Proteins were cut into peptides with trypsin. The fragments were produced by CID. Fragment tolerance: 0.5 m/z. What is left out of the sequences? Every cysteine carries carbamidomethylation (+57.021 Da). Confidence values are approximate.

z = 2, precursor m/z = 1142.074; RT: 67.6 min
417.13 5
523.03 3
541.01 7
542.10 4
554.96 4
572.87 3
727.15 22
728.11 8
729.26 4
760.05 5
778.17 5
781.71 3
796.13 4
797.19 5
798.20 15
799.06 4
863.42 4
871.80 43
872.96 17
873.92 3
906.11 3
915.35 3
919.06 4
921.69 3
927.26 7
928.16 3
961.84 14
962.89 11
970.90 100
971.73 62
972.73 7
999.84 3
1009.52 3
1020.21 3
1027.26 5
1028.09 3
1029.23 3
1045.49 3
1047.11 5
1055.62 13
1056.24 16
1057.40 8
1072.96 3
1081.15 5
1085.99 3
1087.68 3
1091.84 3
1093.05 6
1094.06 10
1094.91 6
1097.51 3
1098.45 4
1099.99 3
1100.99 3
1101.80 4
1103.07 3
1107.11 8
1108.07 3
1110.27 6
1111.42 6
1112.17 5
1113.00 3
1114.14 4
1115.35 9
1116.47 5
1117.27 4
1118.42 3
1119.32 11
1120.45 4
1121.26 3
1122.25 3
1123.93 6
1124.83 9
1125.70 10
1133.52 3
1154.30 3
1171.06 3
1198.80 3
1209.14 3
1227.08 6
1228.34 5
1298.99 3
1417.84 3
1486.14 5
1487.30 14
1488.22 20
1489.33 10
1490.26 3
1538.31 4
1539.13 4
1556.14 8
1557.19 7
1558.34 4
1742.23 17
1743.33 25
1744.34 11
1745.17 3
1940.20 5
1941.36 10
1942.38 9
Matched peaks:
ion	m/z
y_3+	417.13
b_6-H2O+	523.03
b_6+	541.01
y_6+	727.15
y_6+ 13C	728.11
b_9-H2O+	778.17
b_9+	796.13
y_7+	798.20
y_7+ 13C	799.06
y_16++	871.80
y_8+	927.26
y_8+ 13C	928.16
y_18-H2O++	961.84
y_18++	970.90
y_20++	1055.62
b_11+	1056.24
b_11+ 13C	1057.40
y_13+	1487.30
ID: TAGLPTPGTPYGGWEAPNVELR - secure
Formula: C103H155N27O32 | Calculated monoisotopic mass: 2282.1331 Da | Explained intensity: 36% | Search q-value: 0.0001 | Residues the ladder does not order: T1-A2, G3-L4, P5-T6, P7-T9, P10-Y11, G12-W14, P17-V19, E20-R22